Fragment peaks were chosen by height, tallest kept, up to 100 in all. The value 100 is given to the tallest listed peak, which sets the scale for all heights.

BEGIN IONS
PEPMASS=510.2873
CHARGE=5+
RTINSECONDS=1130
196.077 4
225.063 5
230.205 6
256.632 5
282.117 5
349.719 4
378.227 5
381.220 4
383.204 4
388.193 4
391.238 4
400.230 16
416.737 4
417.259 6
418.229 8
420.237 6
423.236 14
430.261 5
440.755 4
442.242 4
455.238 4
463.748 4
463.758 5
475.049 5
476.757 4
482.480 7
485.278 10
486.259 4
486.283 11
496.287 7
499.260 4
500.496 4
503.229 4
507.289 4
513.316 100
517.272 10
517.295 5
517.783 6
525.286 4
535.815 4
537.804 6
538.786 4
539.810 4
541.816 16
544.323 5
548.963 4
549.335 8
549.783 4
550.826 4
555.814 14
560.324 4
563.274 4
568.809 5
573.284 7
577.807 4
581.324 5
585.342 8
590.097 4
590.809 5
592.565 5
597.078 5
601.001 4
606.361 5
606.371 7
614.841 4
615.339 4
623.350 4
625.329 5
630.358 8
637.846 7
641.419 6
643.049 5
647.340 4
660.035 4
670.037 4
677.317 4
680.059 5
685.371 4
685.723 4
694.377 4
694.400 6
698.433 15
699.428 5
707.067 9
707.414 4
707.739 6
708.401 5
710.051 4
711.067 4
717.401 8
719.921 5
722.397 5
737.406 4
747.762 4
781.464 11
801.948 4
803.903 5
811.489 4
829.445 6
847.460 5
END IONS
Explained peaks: {"513.32": "y4", "641.42": "y5", "698.43": "y6", "349.72": "y6 2+", "423.24": "y7 2+", "517.27": "y9 2+", "581.32": "y10 2+", "707.07": "y18 3+", "463.75": "b7 2+", "499.26": "b8 2+", "555.81": "b9 2+", "496.29": "y4-NH3", "781.46": "y7-CH4SO", "391.24": "y7-CH4SO 2+", "485.28": "y9-CH4SO 2+", "455.24": "b7-NH3 2+", "685.37": "b11-NH3 2+"}
Shortlist:
1) KNWQNVRALYIKSTM[Oxidation]GKPQRL (0.99)
Mods: oxidation on M15; Calculated mass: 2546.3904 Da; Intensity explained: 34%; Source protein: Large ribosomal subunit protein uL1 (Rpl10a, P53026); Measured neutral mass: 2546.400 Da; Stretches of unproven order: K1-W3, Q4-R7, Y10-I11, S13-T14, P18-L21

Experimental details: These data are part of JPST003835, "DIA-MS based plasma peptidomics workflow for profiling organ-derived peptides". Biological source: Mus musculus. Sample details: material: pancreas; extract: endogenous peptide extract. The analysis was done without digesting the sample with a protease. The peptides were measured on timsTOF HT.